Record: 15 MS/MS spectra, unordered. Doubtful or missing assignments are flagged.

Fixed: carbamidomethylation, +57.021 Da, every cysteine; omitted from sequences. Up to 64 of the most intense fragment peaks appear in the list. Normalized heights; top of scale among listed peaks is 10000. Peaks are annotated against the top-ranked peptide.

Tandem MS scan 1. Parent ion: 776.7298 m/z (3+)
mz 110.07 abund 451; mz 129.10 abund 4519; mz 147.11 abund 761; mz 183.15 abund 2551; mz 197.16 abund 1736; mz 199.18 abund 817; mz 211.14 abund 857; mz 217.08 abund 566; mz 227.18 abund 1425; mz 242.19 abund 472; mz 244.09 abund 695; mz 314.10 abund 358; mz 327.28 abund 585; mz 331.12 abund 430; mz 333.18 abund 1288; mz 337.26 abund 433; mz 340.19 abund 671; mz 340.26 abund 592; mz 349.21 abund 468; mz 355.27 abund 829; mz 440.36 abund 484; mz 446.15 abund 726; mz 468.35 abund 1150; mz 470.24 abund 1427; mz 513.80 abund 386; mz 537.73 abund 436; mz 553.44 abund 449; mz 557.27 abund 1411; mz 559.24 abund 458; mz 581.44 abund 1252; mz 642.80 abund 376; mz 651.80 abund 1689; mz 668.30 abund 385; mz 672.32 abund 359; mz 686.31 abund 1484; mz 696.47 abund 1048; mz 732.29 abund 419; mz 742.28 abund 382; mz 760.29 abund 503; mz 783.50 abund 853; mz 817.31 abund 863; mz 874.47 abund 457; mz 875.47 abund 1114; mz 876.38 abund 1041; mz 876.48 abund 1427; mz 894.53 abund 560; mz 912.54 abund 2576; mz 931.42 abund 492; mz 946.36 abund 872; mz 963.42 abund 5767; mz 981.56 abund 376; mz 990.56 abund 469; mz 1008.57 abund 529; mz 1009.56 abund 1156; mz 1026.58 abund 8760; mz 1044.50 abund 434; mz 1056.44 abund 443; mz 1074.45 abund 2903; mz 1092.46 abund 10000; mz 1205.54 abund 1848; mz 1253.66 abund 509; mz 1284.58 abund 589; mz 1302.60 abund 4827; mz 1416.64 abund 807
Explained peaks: -
Candidate: unknown

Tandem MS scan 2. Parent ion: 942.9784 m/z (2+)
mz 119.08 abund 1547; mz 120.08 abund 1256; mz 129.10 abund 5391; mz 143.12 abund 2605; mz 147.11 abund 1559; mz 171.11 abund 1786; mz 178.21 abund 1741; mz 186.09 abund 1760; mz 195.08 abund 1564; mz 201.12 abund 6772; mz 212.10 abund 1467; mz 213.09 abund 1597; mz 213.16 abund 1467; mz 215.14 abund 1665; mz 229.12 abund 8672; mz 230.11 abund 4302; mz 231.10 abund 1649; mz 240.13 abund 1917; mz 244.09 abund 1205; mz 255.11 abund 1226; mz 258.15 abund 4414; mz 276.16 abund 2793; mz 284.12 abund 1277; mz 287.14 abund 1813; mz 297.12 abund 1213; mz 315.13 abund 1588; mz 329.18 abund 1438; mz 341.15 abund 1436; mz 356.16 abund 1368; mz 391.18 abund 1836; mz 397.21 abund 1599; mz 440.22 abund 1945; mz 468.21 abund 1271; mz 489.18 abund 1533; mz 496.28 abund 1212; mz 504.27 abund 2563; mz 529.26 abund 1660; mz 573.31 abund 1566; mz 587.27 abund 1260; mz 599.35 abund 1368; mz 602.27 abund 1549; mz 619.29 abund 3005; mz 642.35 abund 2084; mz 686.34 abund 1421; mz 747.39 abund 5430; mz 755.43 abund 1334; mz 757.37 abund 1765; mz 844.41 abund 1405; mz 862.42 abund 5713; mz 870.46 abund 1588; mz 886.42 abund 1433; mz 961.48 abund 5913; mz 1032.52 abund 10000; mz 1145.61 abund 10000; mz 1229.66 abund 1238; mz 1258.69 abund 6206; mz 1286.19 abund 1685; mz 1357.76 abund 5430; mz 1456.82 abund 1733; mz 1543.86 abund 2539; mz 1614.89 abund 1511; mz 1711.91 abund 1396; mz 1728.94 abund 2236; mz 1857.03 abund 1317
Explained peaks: 862.42 -> y7, 747.39 -> y6, 129.10 -> y1-H2O, 258.15 -> y2-H2O, 619.29 -> y5, 276.16 -> y2, 504.27 -> y4, 642.35 -> b11-H3PO4(2+), 391.18 -> y3, 147.11 -> y1, 602.27 -> y5-NH3, 844.41 -> y7-H2O, 120.08 -> F immonium
Candidate: [Acetyl]-FQGIKLT[Phospho]IN[Deamidated]KN[Deamidated]IDEK (strong, 90%); else [Acetyl]-FQGIKLT[Phospho]INKN[Deamidated]IDEK picked at isotope +1 (very weak, 10%)
Chemical formula: C81H134N19O30P; Explained intensity: 24%; Cleavages seen: 7 of 14

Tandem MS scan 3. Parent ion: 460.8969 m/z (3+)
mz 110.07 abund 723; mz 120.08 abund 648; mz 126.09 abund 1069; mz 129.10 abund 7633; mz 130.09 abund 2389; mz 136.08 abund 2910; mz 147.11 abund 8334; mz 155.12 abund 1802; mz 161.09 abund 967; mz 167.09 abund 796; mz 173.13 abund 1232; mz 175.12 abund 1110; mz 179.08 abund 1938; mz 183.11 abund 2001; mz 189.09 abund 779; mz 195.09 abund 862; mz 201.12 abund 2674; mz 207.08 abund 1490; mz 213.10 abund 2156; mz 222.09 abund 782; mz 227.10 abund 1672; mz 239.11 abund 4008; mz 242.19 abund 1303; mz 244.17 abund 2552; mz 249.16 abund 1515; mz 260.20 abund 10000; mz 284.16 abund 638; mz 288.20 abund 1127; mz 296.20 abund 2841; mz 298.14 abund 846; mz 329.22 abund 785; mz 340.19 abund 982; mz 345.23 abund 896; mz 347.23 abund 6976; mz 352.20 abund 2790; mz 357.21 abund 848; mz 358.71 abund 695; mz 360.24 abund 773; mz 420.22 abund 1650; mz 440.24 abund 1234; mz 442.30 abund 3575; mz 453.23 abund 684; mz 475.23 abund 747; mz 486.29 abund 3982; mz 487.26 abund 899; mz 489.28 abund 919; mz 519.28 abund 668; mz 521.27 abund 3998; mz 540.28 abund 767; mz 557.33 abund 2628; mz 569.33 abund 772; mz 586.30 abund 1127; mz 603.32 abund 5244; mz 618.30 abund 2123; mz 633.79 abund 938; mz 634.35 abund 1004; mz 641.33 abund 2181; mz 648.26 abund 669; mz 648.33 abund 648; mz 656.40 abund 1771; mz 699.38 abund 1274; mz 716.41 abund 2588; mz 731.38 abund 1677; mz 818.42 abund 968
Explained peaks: 260.20 -> y2, 147.11 -> y1, 129.10 -> y1-H2O, 347.23 -> y3, 136.08 -> Y immonium, 201.12 -> b2, 130.09 -> y1-NH3, 183.11 -> b2-H2O, 242.19 -> y2-H2O, 173.13 -> a2, 298.14 -> b3-H2O, 329.22 -> y3-H2O
Candidate: VTN[Deamidated]PEN[Deamidated]TIYSIK (moderate, 80%)

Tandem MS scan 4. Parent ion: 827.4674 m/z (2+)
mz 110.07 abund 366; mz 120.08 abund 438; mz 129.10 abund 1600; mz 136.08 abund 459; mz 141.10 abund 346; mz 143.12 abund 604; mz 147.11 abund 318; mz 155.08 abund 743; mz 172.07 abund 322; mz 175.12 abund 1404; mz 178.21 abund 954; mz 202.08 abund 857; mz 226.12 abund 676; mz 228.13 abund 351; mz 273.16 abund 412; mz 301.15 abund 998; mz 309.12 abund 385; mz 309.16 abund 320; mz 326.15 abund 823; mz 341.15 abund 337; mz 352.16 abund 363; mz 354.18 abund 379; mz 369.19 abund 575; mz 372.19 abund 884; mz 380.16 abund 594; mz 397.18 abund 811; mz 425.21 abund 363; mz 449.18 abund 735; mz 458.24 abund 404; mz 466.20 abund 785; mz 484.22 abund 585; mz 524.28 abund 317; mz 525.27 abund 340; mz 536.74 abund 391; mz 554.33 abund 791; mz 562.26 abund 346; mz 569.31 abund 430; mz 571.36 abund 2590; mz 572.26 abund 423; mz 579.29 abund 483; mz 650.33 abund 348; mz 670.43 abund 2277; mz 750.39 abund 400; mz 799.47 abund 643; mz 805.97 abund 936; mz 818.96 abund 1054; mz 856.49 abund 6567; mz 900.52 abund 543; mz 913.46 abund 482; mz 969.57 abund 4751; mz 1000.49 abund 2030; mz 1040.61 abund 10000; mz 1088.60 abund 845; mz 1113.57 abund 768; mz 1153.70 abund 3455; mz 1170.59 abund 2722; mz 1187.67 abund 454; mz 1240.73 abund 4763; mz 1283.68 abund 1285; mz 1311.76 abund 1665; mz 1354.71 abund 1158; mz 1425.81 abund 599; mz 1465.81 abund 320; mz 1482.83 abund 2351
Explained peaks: -
Candidate: not identified

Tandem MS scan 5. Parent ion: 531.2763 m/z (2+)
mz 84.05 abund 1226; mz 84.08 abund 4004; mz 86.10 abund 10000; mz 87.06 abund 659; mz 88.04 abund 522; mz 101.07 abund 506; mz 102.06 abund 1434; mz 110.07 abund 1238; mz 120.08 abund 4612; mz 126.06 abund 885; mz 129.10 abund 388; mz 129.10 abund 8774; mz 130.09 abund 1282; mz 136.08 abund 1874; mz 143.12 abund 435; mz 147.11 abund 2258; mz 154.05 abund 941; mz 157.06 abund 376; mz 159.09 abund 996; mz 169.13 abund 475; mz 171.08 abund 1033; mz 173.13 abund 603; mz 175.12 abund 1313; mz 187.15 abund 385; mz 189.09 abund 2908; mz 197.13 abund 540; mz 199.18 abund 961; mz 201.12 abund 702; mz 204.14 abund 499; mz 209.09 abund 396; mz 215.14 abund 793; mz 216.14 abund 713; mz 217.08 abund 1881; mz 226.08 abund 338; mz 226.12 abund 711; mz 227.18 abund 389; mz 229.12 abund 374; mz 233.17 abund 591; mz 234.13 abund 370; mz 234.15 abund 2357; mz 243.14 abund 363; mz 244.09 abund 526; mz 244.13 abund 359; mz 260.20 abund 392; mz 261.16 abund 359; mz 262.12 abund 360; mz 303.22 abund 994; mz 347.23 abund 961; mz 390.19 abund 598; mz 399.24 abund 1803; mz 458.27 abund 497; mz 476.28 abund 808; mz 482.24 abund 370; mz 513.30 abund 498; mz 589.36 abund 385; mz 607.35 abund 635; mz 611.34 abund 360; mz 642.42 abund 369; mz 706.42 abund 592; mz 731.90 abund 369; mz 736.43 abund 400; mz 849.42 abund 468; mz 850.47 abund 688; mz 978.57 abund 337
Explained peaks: -
Candidate: no confident match

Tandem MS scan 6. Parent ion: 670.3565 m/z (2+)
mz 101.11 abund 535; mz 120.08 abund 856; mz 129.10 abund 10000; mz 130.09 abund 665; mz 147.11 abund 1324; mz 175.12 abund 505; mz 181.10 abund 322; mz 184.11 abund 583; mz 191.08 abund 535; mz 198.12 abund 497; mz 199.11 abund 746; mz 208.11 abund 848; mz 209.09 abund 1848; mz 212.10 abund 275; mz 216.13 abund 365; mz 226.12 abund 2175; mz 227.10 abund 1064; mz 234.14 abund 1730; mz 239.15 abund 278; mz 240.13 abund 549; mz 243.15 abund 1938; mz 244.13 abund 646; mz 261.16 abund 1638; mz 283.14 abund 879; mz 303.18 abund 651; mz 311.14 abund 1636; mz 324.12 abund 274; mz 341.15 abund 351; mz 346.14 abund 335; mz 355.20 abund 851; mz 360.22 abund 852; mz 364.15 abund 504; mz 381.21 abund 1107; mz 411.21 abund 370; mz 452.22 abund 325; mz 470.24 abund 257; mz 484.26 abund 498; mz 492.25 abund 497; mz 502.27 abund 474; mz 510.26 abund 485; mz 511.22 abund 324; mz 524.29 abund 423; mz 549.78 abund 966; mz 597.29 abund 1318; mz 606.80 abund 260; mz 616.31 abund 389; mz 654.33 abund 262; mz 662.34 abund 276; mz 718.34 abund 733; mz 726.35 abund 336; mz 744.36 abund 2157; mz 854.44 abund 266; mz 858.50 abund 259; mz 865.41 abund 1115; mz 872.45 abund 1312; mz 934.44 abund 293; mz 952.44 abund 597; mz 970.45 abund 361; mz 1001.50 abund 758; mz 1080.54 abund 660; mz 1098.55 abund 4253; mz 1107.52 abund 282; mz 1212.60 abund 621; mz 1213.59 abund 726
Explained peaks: -
Candidate: unassigned

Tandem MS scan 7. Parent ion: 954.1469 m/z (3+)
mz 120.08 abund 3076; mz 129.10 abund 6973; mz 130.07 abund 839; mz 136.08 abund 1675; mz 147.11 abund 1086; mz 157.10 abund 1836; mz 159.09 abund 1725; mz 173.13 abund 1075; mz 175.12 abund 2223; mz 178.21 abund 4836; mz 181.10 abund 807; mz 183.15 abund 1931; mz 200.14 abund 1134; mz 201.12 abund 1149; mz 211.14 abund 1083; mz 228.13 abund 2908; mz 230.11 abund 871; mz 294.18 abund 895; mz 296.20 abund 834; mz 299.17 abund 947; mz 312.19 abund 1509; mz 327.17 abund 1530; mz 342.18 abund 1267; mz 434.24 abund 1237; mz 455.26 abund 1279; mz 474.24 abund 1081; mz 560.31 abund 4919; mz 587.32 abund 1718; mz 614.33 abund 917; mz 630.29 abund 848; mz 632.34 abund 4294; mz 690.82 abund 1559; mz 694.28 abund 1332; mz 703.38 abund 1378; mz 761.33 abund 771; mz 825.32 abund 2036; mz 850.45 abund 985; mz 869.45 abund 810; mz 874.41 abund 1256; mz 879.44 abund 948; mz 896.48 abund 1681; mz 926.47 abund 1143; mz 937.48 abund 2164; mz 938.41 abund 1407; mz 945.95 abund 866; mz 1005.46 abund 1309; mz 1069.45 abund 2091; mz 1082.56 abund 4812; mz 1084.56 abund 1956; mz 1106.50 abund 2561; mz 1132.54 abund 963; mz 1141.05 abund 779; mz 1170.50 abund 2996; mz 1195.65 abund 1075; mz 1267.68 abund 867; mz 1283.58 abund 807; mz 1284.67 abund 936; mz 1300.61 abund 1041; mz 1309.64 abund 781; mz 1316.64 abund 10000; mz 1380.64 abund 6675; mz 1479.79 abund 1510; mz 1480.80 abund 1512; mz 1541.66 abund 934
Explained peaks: 1316.64 -> y11-CH4SO, 129.10 -> internal GV-CO, 1380.64 -> y11, 1082.56 -> b9, 1170.50 -> y9, 228.13 -> b2, 1106.50 -> y9-CH4SO, 175.12 -> y1, 1069.45 -> y8, 825.32 -> y6, 183.15 -> internal PL-CO, 157.10 -> internal GV, 159.09 -> W immonium, 896.48 -> b8, 690.82 -> y11(2+), 1480.80 -> b14 iso1, 1479.79 -> b14, 312.19 -> internal PLT, 938.41 -> y7, 694.28 -> y5, 1005.46 -> y8-CH4SO, 455.26 -> b4, 342.18 -> b3, 874.41 -> y7-CH4SO, 200.14 -> a2, 211.14 -> internal PL, 1195.65 -> b10, 299.17 -> internal IAGG, 294.18 -> internal PLT-H2O, 630.29 -> y5-CH4SO, 1283.58 -> y10, 761.33 -> y6-CH4SO
Candidate: NLNLKPTDWIAGGVPLTMLMNM[Oxidation]EER picked at isotope +1 (strong, 95%)
Chemical formula: C124H203N33O38S3; Explained intensity: 60%; Cleavages seen: 14 of 24

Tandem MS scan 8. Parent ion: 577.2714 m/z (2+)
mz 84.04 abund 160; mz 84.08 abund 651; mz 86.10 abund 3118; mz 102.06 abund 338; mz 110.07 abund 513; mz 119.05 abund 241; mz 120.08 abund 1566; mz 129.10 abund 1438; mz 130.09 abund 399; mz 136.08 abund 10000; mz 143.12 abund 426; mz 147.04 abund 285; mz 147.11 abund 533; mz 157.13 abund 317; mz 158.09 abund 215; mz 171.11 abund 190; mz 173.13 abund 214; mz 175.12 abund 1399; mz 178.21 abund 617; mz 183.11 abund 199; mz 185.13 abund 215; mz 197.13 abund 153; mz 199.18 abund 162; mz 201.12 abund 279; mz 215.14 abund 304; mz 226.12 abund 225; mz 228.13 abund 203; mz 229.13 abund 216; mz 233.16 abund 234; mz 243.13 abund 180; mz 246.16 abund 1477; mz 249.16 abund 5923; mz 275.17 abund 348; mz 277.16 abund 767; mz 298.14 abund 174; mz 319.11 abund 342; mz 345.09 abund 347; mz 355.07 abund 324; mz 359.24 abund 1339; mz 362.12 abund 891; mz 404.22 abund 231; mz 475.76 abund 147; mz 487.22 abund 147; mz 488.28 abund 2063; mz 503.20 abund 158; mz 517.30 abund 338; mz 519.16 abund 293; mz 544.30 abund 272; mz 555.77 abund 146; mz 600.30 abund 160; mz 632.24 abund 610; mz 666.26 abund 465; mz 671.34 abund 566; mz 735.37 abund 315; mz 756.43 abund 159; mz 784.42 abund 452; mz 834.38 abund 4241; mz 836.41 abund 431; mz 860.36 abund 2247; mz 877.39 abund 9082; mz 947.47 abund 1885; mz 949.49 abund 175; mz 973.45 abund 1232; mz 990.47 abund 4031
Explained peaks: -
Candidate: not identified

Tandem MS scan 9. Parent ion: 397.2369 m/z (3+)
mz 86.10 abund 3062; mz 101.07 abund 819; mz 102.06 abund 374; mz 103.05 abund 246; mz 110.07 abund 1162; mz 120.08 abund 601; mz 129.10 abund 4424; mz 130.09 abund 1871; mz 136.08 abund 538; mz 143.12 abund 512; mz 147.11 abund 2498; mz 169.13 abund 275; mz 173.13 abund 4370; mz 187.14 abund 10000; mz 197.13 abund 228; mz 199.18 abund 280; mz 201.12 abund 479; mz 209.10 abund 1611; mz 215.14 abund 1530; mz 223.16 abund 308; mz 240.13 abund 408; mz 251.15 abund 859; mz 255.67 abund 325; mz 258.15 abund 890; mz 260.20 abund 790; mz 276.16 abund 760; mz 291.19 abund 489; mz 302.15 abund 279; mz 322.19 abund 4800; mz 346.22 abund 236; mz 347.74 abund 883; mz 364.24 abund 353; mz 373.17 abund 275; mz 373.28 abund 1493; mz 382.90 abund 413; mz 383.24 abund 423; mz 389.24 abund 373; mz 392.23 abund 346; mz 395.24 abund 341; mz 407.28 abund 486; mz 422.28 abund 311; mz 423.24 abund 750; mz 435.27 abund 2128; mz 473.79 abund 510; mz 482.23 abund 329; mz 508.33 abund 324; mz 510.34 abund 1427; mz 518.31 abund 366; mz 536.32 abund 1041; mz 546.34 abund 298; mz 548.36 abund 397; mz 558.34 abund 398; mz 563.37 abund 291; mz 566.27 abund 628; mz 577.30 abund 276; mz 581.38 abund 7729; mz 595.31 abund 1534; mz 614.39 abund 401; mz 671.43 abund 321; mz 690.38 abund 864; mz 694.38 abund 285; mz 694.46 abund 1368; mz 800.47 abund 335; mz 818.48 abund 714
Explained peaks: 129.10 -> y1-H2O, 86.10 -> L/I immonium, 147.11 -> y1, 130.09 -> y1-NH3, 215.14 -> a2, 258.15 -> y2-H2O, 690.38 -> y6, 276.16 -> y2, 818.48 -> y7, 120.08 -> F immonium, 473.79 -> y8(2+), 102.06 -> a1, 389.24 -> y3, 800.47 -> b7, 302.15 -> internal GPF
Candidate: [Acetyl]-SIKKGPFIEK picked at isotope +1 (strong, 90%)
Chemical formula: C56H93N13O15; Explained intensity: 26%; Cleavages seen: 6 of 9

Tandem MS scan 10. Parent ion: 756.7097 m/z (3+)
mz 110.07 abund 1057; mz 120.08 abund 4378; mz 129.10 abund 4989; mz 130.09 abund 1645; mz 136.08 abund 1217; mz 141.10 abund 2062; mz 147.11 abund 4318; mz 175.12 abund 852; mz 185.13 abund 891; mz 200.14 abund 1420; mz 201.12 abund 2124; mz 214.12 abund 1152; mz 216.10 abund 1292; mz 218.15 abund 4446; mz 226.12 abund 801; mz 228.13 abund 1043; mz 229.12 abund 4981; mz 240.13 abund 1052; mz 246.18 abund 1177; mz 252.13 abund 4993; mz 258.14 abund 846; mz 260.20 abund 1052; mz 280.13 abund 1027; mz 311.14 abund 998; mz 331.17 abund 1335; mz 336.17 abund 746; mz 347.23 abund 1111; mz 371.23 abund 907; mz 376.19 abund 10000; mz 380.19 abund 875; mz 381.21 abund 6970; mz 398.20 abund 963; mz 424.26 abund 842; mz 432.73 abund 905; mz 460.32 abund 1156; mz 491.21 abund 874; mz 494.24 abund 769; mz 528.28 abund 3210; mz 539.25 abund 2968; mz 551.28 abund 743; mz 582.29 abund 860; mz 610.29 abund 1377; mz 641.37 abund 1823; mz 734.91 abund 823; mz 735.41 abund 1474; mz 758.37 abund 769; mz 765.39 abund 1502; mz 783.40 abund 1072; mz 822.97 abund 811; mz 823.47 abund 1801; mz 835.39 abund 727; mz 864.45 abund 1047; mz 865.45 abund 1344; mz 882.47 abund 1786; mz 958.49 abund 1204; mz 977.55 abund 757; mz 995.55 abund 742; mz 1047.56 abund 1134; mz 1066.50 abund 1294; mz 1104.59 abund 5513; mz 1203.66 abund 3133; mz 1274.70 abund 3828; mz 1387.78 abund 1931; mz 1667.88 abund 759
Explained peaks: -
Candidate: no reliable match

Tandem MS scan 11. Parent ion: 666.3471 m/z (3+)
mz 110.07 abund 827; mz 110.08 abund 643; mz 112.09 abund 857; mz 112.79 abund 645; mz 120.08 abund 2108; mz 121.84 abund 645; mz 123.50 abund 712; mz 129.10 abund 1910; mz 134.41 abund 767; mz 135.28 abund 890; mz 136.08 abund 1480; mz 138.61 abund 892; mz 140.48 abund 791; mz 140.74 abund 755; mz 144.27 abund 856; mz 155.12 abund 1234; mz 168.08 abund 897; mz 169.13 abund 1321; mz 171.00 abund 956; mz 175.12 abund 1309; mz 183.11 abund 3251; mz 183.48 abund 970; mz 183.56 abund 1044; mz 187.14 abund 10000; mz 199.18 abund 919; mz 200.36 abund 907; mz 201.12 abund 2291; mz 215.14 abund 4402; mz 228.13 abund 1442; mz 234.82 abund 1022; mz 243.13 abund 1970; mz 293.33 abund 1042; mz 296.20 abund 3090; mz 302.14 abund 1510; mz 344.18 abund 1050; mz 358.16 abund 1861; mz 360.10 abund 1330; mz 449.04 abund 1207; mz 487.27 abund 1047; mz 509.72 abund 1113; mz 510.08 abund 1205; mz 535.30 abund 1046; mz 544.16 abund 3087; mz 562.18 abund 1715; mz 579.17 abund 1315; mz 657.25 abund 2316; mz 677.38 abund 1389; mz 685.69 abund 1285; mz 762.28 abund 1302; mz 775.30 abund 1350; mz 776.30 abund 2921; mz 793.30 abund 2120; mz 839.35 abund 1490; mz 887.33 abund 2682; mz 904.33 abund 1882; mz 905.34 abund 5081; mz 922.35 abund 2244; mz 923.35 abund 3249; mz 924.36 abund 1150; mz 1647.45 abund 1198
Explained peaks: -
Candidate: no peptide assigned

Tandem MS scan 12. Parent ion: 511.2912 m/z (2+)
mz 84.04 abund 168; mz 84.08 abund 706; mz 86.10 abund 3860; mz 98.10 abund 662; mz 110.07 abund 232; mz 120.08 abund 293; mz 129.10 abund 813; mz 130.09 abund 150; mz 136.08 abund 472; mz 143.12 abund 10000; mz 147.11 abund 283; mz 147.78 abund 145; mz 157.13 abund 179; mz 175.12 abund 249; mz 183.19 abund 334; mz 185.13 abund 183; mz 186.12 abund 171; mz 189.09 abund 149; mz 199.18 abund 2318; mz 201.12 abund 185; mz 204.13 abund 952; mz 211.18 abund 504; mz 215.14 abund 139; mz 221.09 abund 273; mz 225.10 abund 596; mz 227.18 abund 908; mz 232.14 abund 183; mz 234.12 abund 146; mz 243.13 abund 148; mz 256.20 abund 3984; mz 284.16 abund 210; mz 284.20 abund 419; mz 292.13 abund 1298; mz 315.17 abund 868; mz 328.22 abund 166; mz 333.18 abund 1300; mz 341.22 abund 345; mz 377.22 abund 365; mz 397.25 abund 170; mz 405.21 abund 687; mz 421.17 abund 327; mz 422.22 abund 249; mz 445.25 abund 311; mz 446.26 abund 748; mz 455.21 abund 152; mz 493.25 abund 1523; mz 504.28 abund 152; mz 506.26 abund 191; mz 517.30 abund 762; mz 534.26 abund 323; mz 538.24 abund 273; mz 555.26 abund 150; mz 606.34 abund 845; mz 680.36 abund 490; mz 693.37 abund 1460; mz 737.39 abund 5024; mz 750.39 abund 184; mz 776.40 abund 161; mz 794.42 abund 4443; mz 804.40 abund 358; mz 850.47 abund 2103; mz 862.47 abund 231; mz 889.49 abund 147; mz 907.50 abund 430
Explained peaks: -
Candidate: unidentified

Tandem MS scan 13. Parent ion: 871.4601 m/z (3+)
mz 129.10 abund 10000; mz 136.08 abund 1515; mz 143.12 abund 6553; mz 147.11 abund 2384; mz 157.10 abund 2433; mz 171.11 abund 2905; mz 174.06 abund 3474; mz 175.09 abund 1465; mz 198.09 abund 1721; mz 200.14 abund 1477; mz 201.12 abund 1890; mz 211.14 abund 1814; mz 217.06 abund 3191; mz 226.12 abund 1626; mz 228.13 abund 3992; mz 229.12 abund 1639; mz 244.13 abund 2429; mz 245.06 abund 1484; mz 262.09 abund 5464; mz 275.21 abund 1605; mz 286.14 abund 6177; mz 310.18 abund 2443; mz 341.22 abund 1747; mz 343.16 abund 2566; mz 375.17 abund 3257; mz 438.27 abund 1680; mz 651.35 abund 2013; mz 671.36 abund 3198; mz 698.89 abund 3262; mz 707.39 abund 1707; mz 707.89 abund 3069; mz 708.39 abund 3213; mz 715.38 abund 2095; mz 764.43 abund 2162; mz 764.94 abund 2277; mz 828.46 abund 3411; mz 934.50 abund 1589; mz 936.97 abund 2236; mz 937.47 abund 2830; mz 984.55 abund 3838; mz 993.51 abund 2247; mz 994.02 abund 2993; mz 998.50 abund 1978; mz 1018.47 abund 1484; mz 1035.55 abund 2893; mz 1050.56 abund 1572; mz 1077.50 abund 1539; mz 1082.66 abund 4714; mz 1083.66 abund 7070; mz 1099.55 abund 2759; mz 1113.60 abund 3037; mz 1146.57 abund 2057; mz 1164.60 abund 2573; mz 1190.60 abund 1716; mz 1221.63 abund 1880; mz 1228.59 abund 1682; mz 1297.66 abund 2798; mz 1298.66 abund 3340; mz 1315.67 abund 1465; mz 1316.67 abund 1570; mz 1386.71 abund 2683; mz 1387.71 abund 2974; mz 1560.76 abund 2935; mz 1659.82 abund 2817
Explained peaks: 129.10 -> y1-H2O, 143.12 -> a2, 286.14 -> b3, 994.02 -> y17(2+) iso1, 1560.76 -> y13, 171.11 -> b2, 937.47 -> y16(2+) iso1, 1659.82 -> y14, 343.16 -> y5-H2O(2+), 310.18 -> y2, 147.11 -> y1, 993.51 -> y17(2+), 936.97 -> y16(2+), 1146.57 -> y9, 341.22 -> internal LNL, 136.08 -> Y immonium, 1018.47 -> y8
Candidate: AVDLNLLNVVGNDKKDLSTYEYK picked at isotope +1 (strong, 85%)
Chemical formula: C116H187N29O39; Explained intensity: 32%; Cleavages seen: 10 of 22

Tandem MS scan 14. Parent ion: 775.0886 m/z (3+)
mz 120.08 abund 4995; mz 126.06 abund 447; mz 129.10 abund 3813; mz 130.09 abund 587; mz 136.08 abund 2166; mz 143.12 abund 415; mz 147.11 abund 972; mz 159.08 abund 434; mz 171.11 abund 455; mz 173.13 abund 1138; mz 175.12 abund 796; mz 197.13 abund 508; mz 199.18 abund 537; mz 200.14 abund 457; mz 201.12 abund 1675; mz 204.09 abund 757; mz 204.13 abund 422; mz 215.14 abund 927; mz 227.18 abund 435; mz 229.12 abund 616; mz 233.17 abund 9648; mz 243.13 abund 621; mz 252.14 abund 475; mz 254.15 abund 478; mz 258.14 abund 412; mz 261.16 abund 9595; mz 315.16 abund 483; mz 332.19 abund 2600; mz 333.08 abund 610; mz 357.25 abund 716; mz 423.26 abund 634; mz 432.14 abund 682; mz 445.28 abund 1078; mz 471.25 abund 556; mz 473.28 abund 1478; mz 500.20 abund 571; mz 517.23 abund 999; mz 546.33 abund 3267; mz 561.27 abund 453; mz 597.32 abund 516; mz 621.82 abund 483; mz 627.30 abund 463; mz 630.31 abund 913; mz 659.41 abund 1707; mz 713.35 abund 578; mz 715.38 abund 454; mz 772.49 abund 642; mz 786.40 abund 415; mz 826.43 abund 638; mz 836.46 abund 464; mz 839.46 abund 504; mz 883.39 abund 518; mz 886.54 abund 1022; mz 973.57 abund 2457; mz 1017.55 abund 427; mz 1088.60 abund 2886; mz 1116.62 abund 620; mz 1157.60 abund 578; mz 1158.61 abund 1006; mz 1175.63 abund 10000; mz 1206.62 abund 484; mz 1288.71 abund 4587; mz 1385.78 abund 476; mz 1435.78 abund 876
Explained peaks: -
Candidate: unassigned

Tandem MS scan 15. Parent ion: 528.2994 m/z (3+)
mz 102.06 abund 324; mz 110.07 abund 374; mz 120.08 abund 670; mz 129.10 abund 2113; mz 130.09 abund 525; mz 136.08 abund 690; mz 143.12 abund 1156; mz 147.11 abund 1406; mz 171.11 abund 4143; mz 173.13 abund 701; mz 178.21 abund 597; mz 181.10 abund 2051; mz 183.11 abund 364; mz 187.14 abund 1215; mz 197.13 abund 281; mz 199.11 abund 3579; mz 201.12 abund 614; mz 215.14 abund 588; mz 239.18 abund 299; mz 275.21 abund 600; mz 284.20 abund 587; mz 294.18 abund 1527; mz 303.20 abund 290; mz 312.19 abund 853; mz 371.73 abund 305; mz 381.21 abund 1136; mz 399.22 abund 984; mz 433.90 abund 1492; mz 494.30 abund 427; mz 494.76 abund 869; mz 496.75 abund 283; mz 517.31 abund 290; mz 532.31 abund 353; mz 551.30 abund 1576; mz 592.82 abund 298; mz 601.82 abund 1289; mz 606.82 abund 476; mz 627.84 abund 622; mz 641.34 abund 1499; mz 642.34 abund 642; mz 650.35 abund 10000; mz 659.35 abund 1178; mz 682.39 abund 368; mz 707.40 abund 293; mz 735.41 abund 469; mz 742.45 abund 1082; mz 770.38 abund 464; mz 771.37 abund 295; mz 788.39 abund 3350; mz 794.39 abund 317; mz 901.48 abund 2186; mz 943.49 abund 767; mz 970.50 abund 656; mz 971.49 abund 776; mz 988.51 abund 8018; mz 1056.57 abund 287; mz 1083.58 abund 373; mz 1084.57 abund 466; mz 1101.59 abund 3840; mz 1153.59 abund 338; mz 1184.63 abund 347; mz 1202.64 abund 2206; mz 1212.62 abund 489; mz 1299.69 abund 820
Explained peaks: -
Candidate: no peptide assigned

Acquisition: The biological source of the sample is Borreliella burgdorferi.